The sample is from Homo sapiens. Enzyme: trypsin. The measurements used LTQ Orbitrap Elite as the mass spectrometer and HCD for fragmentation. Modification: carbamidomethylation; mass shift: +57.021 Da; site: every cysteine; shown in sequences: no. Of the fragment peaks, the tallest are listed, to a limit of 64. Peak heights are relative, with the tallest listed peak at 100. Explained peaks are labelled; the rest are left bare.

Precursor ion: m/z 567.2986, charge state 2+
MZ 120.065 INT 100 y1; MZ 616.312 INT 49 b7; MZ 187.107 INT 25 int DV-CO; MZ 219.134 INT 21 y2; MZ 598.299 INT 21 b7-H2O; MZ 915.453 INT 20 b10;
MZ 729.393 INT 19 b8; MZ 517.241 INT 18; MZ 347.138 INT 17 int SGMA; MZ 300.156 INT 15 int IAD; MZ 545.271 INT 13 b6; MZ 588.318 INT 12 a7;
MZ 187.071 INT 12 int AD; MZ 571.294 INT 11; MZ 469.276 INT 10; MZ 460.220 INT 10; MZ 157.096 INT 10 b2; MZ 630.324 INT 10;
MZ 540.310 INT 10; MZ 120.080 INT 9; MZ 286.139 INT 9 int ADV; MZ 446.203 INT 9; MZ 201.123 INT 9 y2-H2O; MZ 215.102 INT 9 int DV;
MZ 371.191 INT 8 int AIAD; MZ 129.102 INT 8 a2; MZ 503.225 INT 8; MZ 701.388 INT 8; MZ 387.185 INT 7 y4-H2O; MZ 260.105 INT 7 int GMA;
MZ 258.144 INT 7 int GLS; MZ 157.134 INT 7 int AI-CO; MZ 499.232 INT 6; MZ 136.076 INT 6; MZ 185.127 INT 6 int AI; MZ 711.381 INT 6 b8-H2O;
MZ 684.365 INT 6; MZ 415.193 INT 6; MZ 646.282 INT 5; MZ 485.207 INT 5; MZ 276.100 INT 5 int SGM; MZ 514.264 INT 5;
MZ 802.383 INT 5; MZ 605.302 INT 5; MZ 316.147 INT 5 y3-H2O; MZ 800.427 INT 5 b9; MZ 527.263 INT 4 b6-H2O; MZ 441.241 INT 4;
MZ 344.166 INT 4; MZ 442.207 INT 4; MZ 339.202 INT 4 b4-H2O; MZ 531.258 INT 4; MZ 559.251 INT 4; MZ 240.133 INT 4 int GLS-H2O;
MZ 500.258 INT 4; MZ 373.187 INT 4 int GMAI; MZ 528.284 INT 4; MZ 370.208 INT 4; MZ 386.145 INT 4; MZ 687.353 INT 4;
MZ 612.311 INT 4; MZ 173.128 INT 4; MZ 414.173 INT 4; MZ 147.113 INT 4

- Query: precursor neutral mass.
  The calculation (m/z − 1.00728) × 2 returns 1132.583 Da.

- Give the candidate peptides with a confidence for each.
    VGLSGMAIADVT (99%)

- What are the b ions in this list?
  b2, b6, b7, b8, b9 and b10.